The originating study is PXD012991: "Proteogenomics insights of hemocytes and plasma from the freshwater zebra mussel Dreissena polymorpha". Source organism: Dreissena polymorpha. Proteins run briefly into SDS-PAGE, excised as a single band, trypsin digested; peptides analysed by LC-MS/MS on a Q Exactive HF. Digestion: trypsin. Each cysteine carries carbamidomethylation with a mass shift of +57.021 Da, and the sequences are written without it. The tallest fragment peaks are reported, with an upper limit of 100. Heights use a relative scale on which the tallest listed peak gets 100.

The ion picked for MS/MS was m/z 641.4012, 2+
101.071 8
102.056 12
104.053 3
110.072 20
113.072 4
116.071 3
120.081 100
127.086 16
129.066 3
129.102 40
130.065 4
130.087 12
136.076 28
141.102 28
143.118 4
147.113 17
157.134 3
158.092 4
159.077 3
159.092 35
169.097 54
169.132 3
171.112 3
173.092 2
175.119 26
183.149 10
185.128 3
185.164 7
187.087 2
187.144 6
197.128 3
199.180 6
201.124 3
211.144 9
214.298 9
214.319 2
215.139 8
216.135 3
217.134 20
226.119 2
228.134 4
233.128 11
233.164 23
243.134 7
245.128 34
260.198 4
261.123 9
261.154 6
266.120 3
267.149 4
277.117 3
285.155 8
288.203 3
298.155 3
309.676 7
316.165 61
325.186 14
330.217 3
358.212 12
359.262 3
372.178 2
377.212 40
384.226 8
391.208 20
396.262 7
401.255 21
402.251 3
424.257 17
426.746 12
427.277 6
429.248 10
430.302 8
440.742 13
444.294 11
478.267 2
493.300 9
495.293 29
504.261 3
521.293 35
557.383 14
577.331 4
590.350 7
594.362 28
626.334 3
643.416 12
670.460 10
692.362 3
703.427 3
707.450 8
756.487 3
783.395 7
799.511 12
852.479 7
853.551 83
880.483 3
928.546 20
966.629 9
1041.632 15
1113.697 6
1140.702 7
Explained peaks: 147.113 (y1 +K), 260.198 (y2 +I), 359.262 (y3 +V), 430.302 (y4 +A), 643.416 (y6 +NV), 756.487 (y7 +I), 853.551 (y8 +P), 427.277 (y8 2+), 966.629 (y9 +I), 1113.697 (y10 +F), 169.097 (b2 +AP), 316.165 (b3 +F), 429.248 (b4 +I), 129.102 (y1-H2O), 130.087 (y1-NH3), 298.155 (b3-H2O), 141.102 (a2), 401.255 (a4), 285.155 (internal NVA), 325.186 (internal PIN), 358.212 (internal PFI), 384.226 (internal NVAV), 424.257 (internal PINV), 495.293 (internal PINVA), 594.362 (internal PINVAV), 120.081 (Imm-F)
Candidate peptides:
* APFIPINVAVIK - 99%
Chemical formula: C63H104N14O14; Error: +1.7 ppm; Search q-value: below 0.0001; Protein: Uncharacterized protein (DPMN_101704, A0A9D4LI85); Residues: 505-516; Order taken from the database: A1-P2, N7-V8
Likely interfering peptide: IRNHPYVIEEILGLVR [z=3] - 175.119 (y1), 444.294 (y4), 521.293 (b4), 670.460 (y6), 880.483 (b7), 928.546 (y8), 1041.632 (y9), 1140.702 (y10)